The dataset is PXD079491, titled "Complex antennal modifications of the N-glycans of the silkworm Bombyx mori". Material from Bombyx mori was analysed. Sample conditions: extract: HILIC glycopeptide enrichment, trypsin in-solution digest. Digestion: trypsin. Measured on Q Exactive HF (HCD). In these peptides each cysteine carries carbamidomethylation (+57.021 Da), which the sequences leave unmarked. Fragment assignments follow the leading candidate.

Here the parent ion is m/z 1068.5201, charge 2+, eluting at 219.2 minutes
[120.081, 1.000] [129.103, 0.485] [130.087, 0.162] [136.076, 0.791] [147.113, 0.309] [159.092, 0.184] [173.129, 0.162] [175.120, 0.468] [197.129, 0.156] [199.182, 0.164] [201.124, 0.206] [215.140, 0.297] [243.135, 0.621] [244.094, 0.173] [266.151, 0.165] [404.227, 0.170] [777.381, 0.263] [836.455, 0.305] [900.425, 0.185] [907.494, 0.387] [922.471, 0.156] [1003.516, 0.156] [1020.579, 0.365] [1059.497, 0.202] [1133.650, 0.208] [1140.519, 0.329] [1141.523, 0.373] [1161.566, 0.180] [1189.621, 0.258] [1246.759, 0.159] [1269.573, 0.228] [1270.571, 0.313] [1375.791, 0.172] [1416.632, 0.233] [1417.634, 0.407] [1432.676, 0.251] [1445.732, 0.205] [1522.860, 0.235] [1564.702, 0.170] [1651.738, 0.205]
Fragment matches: imm(F) at 120.081, y1-H2O at 129.103, y1-NH3 at 130.087, imm(Y) at 136.076, y1 at 147.113, b9 at 1003.516, prec-H2O(2+) at 1059.497, y12 at 1432.676
Putative IDs:
* QFTVEVIDAVEDYVSYMK, probability 0.60
Observed mass: 2135.026 Da